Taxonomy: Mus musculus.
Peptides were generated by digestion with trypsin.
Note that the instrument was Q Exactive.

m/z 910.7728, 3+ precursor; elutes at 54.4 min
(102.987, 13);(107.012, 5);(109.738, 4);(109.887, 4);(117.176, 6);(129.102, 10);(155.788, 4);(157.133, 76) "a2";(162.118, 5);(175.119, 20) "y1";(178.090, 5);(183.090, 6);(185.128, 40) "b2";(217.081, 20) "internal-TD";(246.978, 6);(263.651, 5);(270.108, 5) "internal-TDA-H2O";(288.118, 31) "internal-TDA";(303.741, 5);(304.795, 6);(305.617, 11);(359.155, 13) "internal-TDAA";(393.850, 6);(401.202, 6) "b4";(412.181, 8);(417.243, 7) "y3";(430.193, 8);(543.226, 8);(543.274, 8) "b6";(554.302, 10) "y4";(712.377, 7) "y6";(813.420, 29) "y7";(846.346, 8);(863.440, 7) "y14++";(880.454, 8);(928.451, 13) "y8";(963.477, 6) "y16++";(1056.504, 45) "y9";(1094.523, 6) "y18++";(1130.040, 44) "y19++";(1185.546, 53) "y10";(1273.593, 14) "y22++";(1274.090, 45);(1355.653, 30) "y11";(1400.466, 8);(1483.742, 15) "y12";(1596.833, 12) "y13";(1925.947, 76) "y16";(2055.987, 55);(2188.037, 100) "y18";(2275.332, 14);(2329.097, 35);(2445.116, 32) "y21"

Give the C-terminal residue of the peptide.
R = arginine.

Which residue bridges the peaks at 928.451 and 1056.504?
The observed gap, 128.053, agrees with the residue mass of glutamine (Q), 128.059.

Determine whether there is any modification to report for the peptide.
Yes, specifically acetylation on K14.

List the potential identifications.
AITDAAMMAEELKK(ac)EQDTSAHLER [confident, 98%]

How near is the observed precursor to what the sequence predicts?
With a calculated m/z of 910.7740, the error comes to -1.3 ppm.

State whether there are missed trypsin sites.
1 in total, after K13.

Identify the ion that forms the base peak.
Ion y18 is the peak at m/z 2188.037: the last 18 residues (MMAEELKKEQDTSAHLER), charge 1+.

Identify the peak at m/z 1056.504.
For m/z 1056.504, the assignment is y9: the last 9 residues (QDTSAHLER), charge 1+.